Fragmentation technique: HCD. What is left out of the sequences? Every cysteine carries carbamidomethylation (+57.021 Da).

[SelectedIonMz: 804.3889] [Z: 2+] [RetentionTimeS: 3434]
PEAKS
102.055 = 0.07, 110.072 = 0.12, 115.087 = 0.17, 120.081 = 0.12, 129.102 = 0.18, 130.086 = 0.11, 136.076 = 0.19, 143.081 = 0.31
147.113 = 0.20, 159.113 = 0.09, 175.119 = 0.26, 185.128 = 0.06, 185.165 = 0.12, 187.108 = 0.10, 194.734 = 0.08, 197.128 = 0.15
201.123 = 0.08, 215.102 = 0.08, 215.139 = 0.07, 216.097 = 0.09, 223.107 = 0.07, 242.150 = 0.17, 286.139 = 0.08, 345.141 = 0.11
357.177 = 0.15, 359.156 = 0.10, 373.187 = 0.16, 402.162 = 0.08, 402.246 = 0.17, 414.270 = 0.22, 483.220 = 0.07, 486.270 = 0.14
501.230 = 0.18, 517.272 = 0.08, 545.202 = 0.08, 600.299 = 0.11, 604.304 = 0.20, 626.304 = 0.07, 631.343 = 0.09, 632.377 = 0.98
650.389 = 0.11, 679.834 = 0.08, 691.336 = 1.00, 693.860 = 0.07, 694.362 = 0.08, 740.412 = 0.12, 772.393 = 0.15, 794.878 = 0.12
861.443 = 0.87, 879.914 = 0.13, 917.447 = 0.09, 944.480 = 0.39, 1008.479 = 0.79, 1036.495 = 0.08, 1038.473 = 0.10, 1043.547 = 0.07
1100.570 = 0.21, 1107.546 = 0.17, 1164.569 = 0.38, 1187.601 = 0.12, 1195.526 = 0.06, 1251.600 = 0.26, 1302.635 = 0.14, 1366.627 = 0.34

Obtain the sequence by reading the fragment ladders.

At charge 2+, a precursor m/z of 804.3889 gives a neutral mass of 1606.763 Da.

We read the y series from the C-terminus, starting from water plus a proton (19.018):
y1 175.119: +156.101 = R
y3 402.246: +227.127 = a gap consistent with A + R, or L/I + N, or Q + V
y4 517.272: +115.026 = D
y5 604.304: +87.032 = S
y6 691.336: +87.032 = S
y8 861.443: +170.107 = a gap consistent with A + V, or G + L/I
y9 1008.479: +147.036 = M(+15.99)
y10 1107.546: +99.067 = V
y11 1164.569: +57.023 = G
y12 1251.600: +87.031 = S
y13 1366.627: +115.027 = D
The last y ion falls 241.14 short of MH+, which corresponds to a gap consistent with L/I + Q

b ladder from the N-terminus, baseline proton = 1.007:
b2 143.081: +142.074 = tentatively A + A
b3 242.150: +99.069 = V
b4 357.177: +115.027 = D
b6 501.230: +144.053 = a gap consistent with G + S
b7 600.299: +99.069 = V
b ion 917.447: +317.148 = a stretch that the mass alone does not identify

From these steps alone: [142.074 Da]VDSGVM(+15.99)[170.107 Da]SSD[227.127 Da]R.

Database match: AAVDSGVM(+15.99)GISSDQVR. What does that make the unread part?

142.074 = AA (calculated 142.074)
170.107 = GI (calculated 170.106)
227.127 = QV (calculated 227.127)
Whole peptide: calculated 1606.762 Da, measured 1606.763.

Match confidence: 99%
Fragment matches: y1 +R (175.119), y3 +QV (402.246), y4 +D (517.272), y5 +S (604.304), y6 +S (691.336), y8 +GI (861.443), y9 +M(+15.99) (1008.479), y10 +V (1107.546), y11 +G (1164.569), y12 +S (1251.600), y12++ (626.304), y13 +D (1366.627), b2 +AA (143.081), b3 +V (242.150), b4 +D (357.177), b6 +SG (501.230), b7 +V (600.299), b10 +M(+15.99)GI (917.447), y9-CH4SO (944.480), y10-CH4SO (1043.547), y11-CH4SO (1100.570), y12-CH4SO (1187.601), y13-CH4SO (1302.635), b6-H2O (483.220), a2 (115.087), precursor-CH4SO++ (772.393), internal-VD-CO (187.108), internal-IS (201.123), internal-VD (215.102), internal-AVD (286.139), internal-VDSG (359.156)